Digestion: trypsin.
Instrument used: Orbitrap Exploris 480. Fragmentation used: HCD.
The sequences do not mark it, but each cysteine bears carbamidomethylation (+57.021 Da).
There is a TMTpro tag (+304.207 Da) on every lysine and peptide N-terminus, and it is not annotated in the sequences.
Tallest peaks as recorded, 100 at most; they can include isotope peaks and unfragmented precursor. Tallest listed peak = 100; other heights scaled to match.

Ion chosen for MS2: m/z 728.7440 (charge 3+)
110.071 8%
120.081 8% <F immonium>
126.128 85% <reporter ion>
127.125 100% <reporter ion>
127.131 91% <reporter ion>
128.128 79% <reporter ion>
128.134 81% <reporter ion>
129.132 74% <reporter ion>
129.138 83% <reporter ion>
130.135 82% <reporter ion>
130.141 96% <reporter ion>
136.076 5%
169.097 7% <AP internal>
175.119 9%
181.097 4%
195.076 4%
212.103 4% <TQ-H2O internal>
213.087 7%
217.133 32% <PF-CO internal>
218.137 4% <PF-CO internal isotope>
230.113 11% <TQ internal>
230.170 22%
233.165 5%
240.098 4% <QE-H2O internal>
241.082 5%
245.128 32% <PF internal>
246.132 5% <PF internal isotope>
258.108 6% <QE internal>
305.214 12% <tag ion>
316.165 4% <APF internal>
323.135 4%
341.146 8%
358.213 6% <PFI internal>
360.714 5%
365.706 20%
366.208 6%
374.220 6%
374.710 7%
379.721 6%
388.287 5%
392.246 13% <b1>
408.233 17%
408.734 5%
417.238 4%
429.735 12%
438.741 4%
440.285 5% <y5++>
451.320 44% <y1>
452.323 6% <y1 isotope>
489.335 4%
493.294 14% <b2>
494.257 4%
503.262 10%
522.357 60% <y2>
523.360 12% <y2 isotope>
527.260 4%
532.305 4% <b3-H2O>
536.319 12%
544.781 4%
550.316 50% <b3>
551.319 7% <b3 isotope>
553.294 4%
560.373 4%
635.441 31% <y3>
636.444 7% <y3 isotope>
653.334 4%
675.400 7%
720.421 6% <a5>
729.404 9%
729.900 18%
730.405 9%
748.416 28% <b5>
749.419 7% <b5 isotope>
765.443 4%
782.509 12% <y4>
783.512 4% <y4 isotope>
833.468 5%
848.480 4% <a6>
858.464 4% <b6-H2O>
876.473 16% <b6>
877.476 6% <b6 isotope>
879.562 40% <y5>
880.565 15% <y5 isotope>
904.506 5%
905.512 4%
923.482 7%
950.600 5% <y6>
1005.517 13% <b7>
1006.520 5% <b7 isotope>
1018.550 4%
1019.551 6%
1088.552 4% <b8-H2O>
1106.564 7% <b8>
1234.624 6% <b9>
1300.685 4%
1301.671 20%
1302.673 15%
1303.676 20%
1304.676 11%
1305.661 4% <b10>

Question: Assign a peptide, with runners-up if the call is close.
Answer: STGPTQETQAPFIAK
Confidence: secure